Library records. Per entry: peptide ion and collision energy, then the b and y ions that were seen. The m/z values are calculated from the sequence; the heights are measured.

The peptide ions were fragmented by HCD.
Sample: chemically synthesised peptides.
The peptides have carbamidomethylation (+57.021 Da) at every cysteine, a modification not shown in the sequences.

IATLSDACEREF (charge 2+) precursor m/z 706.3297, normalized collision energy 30
<pre>
mass_to_charge 1013.40 i 10000 assignment y8
mass_to_charge 286.18 i 3799 assignment b3
mass_to_charge 185.13 i 3601 assignment b2
mass_to_charge 926.37 i 3301 assignment y7
mass_to_charge 1227.53 i 3201 assignment y10
mass_to_charge 811.34 i 2900 assignment y6
mass_to_charge 1126.48 i 2600 assignment y9
mass_to_charge 740.30 i 1899 assignment y5
mass_to_charge 1298.57 i 1200 assignment y11
mass_to_charge 451.23 i 800 assignment y3
mass_to_charge 580.27 i 800 assignment y4
mass_to_charge 166.09 i 600 assignment y1
mass_to_charge 563.75 i 300 assignment y9 2+
mass_to_charge 614.27 i 300 assignment y10 2+
mass_to_charge 399.26 i 200 assignment b4
mass_to_charge 507.20 i 200 assignment y8 2+
mass_to_charge 486.29 i 100 assignment b5
mass_to_charge 601.32 i 100 assignment b6
mass_to_charge 1117.53 i 100 assignment b10
</pre>

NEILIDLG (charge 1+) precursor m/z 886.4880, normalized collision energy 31
<pre>
mass_to_charge 357.18 i 10000 assignment b3
mass_to_charge 244.09 i 5298 assignment b2
mass_to_charge 470.26 i 3501 assignment b4
mass_to_charge 698.37 i 500 assignment b6
mass_to_charge 583.34 i 300 assignment b5
mass_to_charge 189.12 i 200 assignment y2
mass_to_charge 304.15 i 200 assignment y3
</pre>

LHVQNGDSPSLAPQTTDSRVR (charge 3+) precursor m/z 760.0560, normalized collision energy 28
<pre>
mass_to_charge 1014.51 i 10000 assignment y19 2+
mass_to_charge 251.15 i 7856 assignment b2
mass_to_charge 964.97 i 6284 assignment y18 2+
mass_to_charge 757.90 i 5142 assignment y14 2+
mass_to_charge 350.22 i 3857 assignment b3
mass_to_charge 900.95 i 3142 assignment y17 2+
mass_to_charge 843.92 i 1857 assignment y16 2+
mass_to_charge 530.28 i 1285 assignment y9 2+
mass_to_charge 714.38 i 1143 assignment y13 2+
mass_to_charge 259.16 i 857 assignment y4 2+
mass_to_charge 517.32 i 857 assignment y4
mass_to_charge 478.28 i 714 assignment b4
mass_to_charge 565.80 i 571 assignment y10 2+
mass_to_charge 175.12 i 428 assignment y1
mass_to_charge 764.37 i 428 assignment b7
mass_to_charge 815.41 i 428 assignment y15 2+
mass_to_charge 1059.55 i 428 assignment y9
mass_to_charge 1219.61 i 428 assignment b12
mass_to_charge 592.32 i 286 assignment b5
mass_to_charge 851.40 i 286 assignment b8
mass_to_charge 948.45 i 143 assignment b9
</pre>

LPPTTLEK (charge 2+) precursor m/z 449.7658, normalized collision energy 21
<pre>
mass_to_charge 393.22 i 10000 assignment y7 2+
mass_to_charge 688.39 i 7798 assignment y6
mass_to_charge 211.14 i 3101 assignment b2
mass_to_charge 344.70 i 700 assignment y6 2+
mass_to_charge 785.44 i 700 assignment y7
</pre>

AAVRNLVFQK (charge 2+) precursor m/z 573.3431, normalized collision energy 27
<pre>
mass_to_charge 724.45 i 10000 assignment b7
mass_to_charge 871.51 i 7500 assignment b8
mass_to_charge 999.57 i 5298 assignment b9
mass_to_charge 422.24 i 4600 assignment y3
mass_to_charge 147.11 i 3799 assignment y1
mass_to_charge 275.17 i 2400 assignment y2
mass_to_charge 625.38 i 2200 assignment b6
mass_to_charge 362.73 i 1000 assignment b7 2+
mass_to_charge 521.31 i 900 assignment y4
mass_to_charge 436.26 i 800 assignment b8 2+
mass_to_charge 313.19 i 600 assignment b6 2+
mass_to_charge 500.29 i 500 assignment b9 2+
mass_to_charge 502.31 i 500 assignment y8 2+
mass_to_charge 398.25 i 400 assignment b4
mass_to_charge 143.08 i 300 assignment b2
mass_to_charge 512.29 i 300 assignment b5
mass_to_charge 537.82 i 300 assignment y9 2+
mass_to_charge 748.44 i 300 assignment y6
mass_to_charge 904.54 i 300 assignment y7
mass_to_charge 634.39 i 200 assignment y5
mass_to_charge 452.77 i 100 assignment y7 2+
</pre>